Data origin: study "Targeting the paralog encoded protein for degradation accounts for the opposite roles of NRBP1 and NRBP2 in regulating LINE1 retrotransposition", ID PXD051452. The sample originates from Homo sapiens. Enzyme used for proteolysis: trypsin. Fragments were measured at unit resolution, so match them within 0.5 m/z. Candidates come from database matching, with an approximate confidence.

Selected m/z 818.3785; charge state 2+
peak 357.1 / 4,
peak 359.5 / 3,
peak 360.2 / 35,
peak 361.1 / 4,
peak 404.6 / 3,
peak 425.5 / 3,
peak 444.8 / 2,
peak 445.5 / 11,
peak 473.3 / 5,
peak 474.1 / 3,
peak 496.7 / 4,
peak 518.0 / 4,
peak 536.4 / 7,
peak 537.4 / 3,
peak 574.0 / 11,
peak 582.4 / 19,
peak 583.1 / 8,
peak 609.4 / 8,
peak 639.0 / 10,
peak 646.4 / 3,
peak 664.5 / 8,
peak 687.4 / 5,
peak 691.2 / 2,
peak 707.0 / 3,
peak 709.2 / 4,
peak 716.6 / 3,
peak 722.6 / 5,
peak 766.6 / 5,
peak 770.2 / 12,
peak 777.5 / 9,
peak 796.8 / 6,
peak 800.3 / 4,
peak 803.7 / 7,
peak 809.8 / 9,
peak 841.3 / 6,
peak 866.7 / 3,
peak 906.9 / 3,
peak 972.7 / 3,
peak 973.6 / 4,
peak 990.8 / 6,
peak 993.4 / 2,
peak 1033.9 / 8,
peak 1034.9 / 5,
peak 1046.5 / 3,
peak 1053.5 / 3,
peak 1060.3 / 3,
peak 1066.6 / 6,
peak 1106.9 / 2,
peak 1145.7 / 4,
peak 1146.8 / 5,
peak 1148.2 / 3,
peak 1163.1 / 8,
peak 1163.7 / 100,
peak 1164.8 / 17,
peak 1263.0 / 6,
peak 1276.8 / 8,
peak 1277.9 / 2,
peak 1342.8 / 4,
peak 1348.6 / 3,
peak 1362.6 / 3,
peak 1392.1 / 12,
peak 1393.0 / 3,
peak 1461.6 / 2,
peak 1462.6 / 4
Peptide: (+26.02)-FADLPC(+57.02)ELQDM(+15.99)VR (0.90)
Modifications: an acetaldehyde adduct on the N-terminus, carbamidomethylation on C6 and oxidation on M11; Monoisotopic mass: 1634.7433 Da; Backbone bonds with an ion: 7 of 12; Source protein: Tight junction-associated protein 1 (TJAP1, Q5JTD0); Precursor neutral mass: 1634.742 Da; Residues the ladder does not order: F1-D3, C6-E7, D10-M11, V12-R13
Matched peaks:
b3: 360.2
b3 isotope: 361.1
a4: 445.5
b4: 473.3
y4: 536.4
y4 isotope: 537.4
y9++: 582.4
y10++: 639.0
y5-H2O: 646.4
y5: 664.5
y6: 777.5
precursor-H2O++: 809.8
b8: 972.7
y8: 1066.6
y9-H2O: 1145.7
y9: 1163.7
y9 isotope: 1164.8
y10: 1276.8
y10 isotope: 1277.9
b11: 1362.6